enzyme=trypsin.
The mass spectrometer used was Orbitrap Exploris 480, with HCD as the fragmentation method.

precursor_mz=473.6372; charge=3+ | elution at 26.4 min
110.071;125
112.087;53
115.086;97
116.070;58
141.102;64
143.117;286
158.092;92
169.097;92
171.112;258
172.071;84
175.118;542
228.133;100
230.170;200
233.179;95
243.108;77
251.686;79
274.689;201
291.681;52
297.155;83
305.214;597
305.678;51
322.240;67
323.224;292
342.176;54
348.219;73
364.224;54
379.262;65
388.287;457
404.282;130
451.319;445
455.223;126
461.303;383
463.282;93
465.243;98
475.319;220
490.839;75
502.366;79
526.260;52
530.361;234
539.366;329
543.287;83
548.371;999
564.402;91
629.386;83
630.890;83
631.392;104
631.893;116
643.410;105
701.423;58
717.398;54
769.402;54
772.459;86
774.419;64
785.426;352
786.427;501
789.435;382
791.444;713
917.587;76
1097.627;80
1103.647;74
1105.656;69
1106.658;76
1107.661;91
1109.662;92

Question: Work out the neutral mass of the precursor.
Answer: 1417.890 Da, which is the difference m/z − 1.00728 multiplied by 3.

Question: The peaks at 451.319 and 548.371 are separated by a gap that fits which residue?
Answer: The residue mass of proline (P) is 97.053, which matches the gap of 97.052.

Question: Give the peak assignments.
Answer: a2 (143.117); b2 (171.112); b3 (228.133); internal AGN (243.108); y2++ (274.689); intact tag (305.214); b4 (342.176); y1 (451.319); y3++ (490.839); y2-H2O (530.361); y4++ (539.366); y2 (548.371); internal GNPK[TMTpro] (701.423)

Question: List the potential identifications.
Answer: VAGNPK[TMTpro]PK[TMTpro] [99%]

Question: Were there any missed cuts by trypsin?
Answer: The peptide contains none.

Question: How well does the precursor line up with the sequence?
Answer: theoretical_mz=473.6374; error=-0.3 ppm.

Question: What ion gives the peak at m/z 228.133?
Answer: At m/z 228.133 the ion is b3, which denotes the first 3 residues (VAG), charge 1+.

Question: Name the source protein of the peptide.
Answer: Palladin (PALLD, Q8WX93), residues 1024 to 1031.